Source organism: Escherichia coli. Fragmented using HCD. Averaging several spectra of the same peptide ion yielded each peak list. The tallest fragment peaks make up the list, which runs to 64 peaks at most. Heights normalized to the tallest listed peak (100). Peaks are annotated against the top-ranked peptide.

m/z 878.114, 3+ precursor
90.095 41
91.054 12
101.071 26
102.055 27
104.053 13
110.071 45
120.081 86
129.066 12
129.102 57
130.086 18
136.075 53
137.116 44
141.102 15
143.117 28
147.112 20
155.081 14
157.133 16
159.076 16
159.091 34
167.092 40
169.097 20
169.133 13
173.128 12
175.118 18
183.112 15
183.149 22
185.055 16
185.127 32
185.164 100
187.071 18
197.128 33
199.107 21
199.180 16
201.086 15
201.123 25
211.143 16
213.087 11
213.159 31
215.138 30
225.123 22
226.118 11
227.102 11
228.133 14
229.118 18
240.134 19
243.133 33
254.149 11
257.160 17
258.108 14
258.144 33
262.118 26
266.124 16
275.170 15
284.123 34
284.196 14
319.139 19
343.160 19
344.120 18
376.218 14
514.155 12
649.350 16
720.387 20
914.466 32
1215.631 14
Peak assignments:
147.112: y1
275.170: y2
376.218: y3
649.350: y6
720.387: y7
213.159: b2
129.102: y1-18
130.086: y1-17
257.160: y2-18
258.144: y2-17
185.164: a2
284.196: int. GII
319.139: int. NFG
343.160: int. IND
344.120: int. NDN
101.071: imm Q
102.055: imm E
104.053: imm M
110.071: imm H
120.081: imm F
Best match: VINDNFGIIEGLM[Oxidation]TTVH[Acetyl]ATTATQK
Certainty: 90%
Modified residues: oxidation on M13 and acetylation on H17; Calculated monoisotopic mass: 2631.3214 Da; Intensity explained: 39%; Cleavages seen: 6 of 23; Protein: Glyceraldehyde-3-phosphate dehydrogenase A (gapA, P0A9B2); Protein's organism: Escherichia coli; Order taken from the database: V1-I2, N3-H17, T19-A21